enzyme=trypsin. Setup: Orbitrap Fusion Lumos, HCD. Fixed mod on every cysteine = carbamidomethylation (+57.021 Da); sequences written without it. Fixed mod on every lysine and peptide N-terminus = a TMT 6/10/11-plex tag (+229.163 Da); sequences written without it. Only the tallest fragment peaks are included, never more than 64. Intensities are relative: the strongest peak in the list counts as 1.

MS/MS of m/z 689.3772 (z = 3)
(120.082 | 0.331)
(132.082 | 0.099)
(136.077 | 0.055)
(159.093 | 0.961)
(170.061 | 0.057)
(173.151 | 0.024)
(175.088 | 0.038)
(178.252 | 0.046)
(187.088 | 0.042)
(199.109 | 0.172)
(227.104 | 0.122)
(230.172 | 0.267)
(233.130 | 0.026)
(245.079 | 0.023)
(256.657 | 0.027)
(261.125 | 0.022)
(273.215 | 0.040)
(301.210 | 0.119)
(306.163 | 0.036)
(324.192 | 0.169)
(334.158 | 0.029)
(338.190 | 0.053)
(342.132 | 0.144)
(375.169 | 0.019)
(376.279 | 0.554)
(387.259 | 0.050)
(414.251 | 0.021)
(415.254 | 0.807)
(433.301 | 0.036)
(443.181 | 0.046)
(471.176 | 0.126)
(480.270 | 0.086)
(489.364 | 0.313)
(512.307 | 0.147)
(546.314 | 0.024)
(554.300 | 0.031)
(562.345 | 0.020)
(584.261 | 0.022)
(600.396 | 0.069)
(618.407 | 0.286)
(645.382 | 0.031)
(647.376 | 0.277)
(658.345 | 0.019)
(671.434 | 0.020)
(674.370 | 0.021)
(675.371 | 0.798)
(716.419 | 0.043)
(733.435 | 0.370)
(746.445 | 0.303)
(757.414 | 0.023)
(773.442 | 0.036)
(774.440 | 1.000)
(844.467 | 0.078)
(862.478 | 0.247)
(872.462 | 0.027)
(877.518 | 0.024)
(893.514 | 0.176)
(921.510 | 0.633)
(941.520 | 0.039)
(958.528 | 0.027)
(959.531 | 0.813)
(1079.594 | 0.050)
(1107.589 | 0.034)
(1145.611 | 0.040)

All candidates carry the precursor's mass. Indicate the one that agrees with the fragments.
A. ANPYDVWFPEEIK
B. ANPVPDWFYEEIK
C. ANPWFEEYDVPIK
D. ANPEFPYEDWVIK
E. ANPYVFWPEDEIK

E = ANPYVFWPEDEIK. Matched b and y ions by option: 7 for A, 6 for B, 5 for C, 5 for D and 15 for E.

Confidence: near certain, 99%
Fragment ions: 376.279 y1; 489.364 y2; 618.407 y3; 733.435 y4; 862.478 y5; 959.531 y6; 480.270 y6²⁺; 1145.611 y7; 301.210 b1; 415.254 b2; 512.307 b3; 675.371 b4; 774.440 b5; 921.510 b6; 1107.589 b7; 600.396 y3-H2O; 844.467 y5-H2O; 941.520 y6-H2O; 658.345 b4-NH3; 757.414 b5-NH3; 273.215 a1; 387.259 a2; 647.376 a4; 746.445 a5; 893.514 a6; 1079.594 a7; 199.109 int. PE-CO; 227.104 int. PE; 233.130 int. PY-CO; 245.079 int. ED; 261.125 int. PY; 306.163 int. FW-CO; 334.158 int. FW; 342.132 int. PED; 375.169 int. NPY; 471.176 int. PEDE; 584.261 int. PEDEI; 120.082 immonium F; 136.077 immonium Y; 159.093 immonium W; 230.172 intact tag